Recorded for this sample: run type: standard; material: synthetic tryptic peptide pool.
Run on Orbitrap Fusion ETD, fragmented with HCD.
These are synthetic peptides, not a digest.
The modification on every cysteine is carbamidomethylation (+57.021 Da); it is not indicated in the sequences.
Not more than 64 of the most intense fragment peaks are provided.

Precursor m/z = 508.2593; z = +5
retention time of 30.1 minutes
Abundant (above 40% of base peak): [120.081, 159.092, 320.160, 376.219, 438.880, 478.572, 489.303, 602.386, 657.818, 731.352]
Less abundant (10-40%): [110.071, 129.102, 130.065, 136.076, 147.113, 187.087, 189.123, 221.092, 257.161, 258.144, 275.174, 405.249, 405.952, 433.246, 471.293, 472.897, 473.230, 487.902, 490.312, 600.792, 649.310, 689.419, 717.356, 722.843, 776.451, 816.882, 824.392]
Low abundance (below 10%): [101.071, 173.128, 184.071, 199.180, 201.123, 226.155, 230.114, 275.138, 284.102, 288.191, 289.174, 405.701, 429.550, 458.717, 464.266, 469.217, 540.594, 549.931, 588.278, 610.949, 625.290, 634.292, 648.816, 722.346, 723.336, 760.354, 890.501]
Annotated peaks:
101.071  imm(Q)
110.071  imm(H)
120.081  imm(F)
129.102  y1-H2O
147.113  y1
159.092  imm(W)
173.128  int(IS-CO)
201.123  int(IS)
226.155  b2
230.114  int(TQ)
257.161  y2-H2O
258.144  y2-NH3
275.174  y2
289.174  b5^2
376.219  y3
438.880  b12^3
464.266  b4
471.293  y4-H2O
487.902  b13^3
489.303  y4
490.312  y4 13C
549.931  b14^3
600.792  b11^2
602.386  y5
648.816  b12-H2O^2
649.310  b12-NH3^2
657.818  b12^2
689.419  y6
717.356  y12-H2O^2
722.346  b13-H2O^2
722.843  b13-NH3^2
723.336  b13-NH3^2 13C
731.352  b13^2
776.451  y7
824.392  b14^2
890.501  y8
Best match: PKTHISNNHGNNFWNSSLLTQK
Certainty: 0.99
Lower-ranked matches: -
Mods: none
Elemental formula: C111H169N35O34
Mass error: +1.2 ppm
Matched intensity: 67%
Bond coverage: 14 of 21
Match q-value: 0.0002